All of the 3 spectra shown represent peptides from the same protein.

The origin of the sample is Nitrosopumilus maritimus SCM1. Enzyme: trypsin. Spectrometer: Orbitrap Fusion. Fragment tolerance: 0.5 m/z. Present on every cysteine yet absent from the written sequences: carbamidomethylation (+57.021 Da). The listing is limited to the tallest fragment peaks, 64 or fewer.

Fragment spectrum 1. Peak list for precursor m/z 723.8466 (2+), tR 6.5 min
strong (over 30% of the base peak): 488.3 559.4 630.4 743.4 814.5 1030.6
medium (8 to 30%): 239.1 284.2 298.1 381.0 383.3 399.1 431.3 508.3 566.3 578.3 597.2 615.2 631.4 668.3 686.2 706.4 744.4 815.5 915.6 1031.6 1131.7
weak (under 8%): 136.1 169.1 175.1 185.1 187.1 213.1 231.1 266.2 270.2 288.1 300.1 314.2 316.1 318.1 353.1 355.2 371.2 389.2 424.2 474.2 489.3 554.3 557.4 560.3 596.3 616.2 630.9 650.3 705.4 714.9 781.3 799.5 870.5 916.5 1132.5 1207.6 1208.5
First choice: EGETDTAIAAGGQAR, 0.99
Annotated peaks: {"175.1": "y1", "431.3": "y4", "488.3": "y5", "559.4": "y6", "630.4": "y7", "743.4": "y8", "814.5": "y9", "915.6": "y10", "1030.6": "y11", "1131.7": "y12", "566.3": "y12 2+", "630.9": "y13 2+", "187.1": "b2", "316.1": "b3", "169.1": "b2-H2O", "298.1": "b3-H2O", "399.1": "b4-H2O", "615.2": "b6-H2O", "686.2": "b7-H2O", "799.5": "b8-H2O", "870.5": "b9-H2O", "288.1": "a3", "389.2": "a4", "714.9": "precursor-H2O 2+", "489.3": "y5 isotope", "560.3": "y6 isotope", "616.2": "b6-H2O isotope", "744.4": "y8 isotope", "815.5": "y9 isotope", "916.5": "y10 isotope", "1031.6": "y11 isotope", "1132.5": "y12 isotope"}

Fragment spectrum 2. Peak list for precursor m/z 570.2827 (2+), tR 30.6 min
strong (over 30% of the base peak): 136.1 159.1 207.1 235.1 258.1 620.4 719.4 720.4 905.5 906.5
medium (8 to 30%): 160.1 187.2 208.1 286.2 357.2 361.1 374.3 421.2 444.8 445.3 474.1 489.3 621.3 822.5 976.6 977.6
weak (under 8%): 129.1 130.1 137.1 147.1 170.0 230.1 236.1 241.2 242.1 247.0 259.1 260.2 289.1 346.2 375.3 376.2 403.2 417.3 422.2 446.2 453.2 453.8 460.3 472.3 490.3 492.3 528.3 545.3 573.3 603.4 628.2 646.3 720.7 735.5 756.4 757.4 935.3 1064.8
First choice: YAWVMDNIK, 0.99
Annotated peaks: {"147.1": "y1", "260.2": "y2", "374.3": "y3", "489.3": "y4", "620.4": "y5", "719.4": "y6", "905.5": "y7", "976.6": "y8", "235.1": "b2", "421.2": "b3", "129.1": "y1-H2O", "357.2": "y3-NH3", "472.3": "y4-NH3", "603.4": "y5-NH3", "403.2": "b3-H2O", "207.1": "a2", "492.3": "a4", "159.1": "immonium W", "375.3": "y3 isotope", "422.2": "b3 isotope", "490.3": "y4 isotope", "621.3": "y5 isotope", "720.4": "y6 isotope", "906.5": "y7 isotope", "977.6": "y8 isotope"}

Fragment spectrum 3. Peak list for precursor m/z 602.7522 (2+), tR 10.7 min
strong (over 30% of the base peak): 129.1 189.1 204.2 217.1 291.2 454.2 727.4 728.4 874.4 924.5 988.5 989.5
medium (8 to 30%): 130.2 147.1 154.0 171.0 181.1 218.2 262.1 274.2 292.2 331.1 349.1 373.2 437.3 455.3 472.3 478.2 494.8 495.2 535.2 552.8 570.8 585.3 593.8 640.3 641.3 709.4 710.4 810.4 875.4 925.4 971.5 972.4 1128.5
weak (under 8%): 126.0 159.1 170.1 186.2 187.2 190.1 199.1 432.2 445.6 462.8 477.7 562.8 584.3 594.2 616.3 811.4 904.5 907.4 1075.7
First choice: SENM(+15.99)SWYSGK, 0.99
Annotated peaks: {"147.1": "y1", "204.2": "y2", "291.2": "y3", "454.2": "y4", "640.3": "y5", "727.4": "y6", "874.4": "y7", "988.5": "y8", "494.8": "y8 2+", "217.1": "b2", "331.1": "b3", "478.2": "b4", "129.1": "y1-H2O", "186.2": "y2-H2O", "187.2": "y2-NH3", "274.2": "y3-NH3", "437.3": "y4-NH3", "709.4": "y6-H2O", "971.5": "y8-NH3", "199.1": "b2-H2O", "189.1": "a2", "593.8": "precursor-H2O 2+", "159.1": "immonium W", "455.3": "y4 isotope", "641.3": "y5 isotope", "728.4": "y6 isotope", "875.4": "y7 isotope", "972.4": "y8-NH3 isotope", "989.5": "y8 isotope"}

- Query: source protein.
  Elongation factor 1-alpha (tuf, A9A3J8).

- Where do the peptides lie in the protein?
  YAWVMDNIK (56-64), EGETDTAIAAGGQAR (120-134), SENMSWYSGK (203-212).

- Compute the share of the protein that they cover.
  Together they cover 34 out of 432 residues (8%).